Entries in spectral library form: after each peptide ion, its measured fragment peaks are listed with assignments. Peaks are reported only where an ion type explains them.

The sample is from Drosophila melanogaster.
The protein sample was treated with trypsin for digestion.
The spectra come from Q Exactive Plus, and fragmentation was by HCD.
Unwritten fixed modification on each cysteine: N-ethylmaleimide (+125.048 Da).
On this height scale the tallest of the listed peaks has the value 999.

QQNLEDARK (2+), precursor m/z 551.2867
84.045=70(immonium E-H2O)  84.081=52(immonium K-NH3)  86.097=59(immonium L/I)  101.071=76(a1)
129.103=62(y1-H2O)  147.113=41(y1)  228.135=41(internal-NL)  239.114=38(b2-H2O)
240.098=222(b2-NH3)  257.125=46(b2)  354.141=190(b3-NH3)  374.251=199(y3)
423.229=59(y7 2+)  467.224=45(b4-NH3)  478.234=93(b8 2+)  489.279=82(y4)
542.281=679(precursor-H2O 2+)  542.776=999(precursor-NH3 2+)  618.321=188(y5)  710.313=71(b6-H2O)
731.406=70(y6)  845.448=138(y7)
Confidence in the match: 99%